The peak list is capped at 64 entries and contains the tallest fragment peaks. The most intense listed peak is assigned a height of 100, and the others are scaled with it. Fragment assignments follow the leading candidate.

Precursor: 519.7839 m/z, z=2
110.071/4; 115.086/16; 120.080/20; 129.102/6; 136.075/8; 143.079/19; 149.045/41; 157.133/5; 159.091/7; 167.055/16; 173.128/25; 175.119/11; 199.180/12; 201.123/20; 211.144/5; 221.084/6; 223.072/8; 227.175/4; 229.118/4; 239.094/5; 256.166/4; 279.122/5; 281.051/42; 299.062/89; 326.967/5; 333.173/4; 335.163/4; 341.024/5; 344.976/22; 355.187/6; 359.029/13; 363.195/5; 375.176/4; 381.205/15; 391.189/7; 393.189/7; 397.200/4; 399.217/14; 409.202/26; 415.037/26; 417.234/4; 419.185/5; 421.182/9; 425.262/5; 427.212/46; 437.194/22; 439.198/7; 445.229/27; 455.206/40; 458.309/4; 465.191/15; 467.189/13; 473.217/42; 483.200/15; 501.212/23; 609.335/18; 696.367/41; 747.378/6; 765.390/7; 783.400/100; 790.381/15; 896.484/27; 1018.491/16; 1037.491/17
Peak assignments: 175.119 (y1) | 609.335 (y5) | 696.367 (y6) | 783.400 (y7) | 896.484 (y8) | 143.079 (b2) | 256.166 (b3) | 765.390 (y7-H2O) | 115.086 (a2) | 136.075 (immonium Y)
Best match: AALSSYGTIR
Confidence: 99%
Calculated mass: 1037.5506 Da
Error: +2.6 ppm
Bond coverage: 5 of 9
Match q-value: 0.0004
Precursor neutral mass: 1037.553 Da
Termini: one end was not made by the enzyme
Residues whose order the peaks leave open: Y6-I9

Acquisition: The peptides come from proteins digested with trypsin.